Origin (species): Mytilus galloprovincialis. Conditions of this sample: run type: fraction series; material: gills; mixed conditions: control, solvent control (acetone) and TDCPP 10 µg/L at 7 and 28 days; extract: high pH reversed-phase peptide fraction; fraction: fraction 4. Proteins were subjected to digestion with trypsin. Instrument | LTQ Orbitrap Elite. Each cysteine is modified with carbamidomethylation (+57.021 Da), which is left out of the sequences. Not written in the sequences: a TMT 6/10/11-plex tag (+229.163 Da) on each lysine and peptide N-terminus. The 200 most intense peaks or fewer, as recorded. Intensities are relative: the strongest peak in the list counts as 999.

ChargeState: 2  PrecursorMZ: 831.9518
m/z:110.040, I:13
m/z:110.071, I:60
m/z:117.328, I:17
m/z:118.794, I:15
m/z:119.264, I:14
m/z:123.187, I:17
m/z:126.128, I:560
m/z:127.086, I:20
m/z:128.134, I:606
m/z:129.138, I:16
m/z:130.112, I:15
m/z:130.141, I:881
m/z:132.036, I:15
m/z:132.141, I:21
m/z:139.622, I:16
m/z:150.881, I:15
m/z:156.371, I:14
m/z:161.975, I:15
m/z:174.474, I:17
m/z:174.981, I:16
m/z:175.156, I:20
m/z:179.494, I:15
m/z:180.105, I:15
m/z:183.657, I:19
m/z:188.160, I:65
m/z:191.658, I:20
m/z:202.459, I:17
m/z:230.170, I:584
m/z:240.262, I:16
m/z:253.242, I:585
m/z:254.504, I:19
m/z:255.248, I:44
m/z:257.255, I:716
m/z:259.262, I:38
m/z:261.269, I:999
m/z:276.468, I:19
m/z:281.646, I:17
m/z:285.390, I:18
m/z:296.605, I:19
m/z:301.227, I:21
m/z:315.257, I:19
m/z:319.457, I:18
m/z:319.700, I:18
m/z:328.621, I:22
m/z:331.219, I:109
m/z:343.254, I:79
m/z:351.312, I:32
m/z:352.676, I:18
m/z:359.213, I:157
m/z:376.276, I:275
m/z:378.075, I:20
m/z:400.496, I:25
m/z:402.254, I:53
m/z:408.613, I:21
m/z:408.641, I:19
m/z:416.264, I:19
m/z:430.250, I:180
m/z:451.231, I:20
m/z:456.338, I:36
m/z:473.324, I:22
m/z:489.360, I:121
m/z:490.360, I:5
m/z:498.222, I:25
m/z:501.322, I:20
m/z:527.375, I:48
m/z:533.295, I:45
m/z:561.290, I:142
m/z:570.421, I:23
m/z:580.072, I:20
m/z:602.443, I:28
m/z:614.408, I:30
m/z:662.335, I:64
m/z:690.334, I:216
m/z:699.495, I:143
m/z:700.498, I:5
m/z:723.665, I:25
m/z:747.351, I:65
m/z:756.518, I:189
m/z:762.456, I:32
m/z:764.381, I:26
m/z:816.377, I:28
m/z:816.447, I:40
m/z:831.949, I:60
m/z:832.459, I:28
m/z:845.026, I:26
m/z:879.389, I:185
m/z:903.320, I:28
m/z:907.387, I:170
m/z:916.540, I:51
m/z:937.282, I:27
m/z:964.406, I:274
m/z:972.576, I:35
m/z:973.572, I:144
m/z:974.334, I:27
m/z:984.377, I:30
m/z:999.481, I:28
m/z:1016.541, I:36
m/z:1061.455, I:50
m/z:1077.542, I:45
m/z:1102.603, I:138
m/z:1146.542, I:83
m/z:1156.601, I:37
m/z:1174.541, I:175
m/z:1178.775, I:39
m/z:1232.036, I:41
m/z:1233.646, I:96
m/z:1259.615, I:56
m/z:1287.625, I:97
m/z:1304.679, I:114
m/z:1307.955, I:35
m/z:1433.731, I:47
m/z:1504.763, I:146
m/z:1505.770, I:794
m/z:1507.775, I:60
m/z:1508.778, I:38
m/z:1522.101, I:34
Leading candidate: EAMEGCGPLLK
Assignment confidence: 0.99
Mods: only the fixed ones | Elemental formula: C66[13C]8H125N15[15N]2O21S2 | Theoretical neutral mass: 1661.8886 Da | Protein: Glycine hydroxymethyltransferase (MGAL_10B065489, A0A8B6D9L9) | Taxon: Mytilus galloprovincialis | Order not fixed by the main ion series: none
Matched peaks:
  376.28 y1
  489.36 y2
  602.44 y3
  699.50 y4
  756.52 y5
  916.54 y6
  973.57 y7
  1102.60 y8
  1233.65 y9
  1304.68 y10
  359.21 b1
  430.25 b2
  561.29 b3
  690.33 b4
  747.35 b5
  907.39 b6
  964.41 b7
  1061.46 b8
  1174.54 b9
  1287.63 b10
  331.22 a1
  402.25 a2
  533.30 a3
  662.34 a4
  879.39 a6
  1146.54 a9
  831.95 precursor++
  230.17 whole tag
  126.13 reporter
  128.13 reporter
  129.14 reporter
  130.14 reporter
  490.36 y2 M+1
  700.50 y4 M+1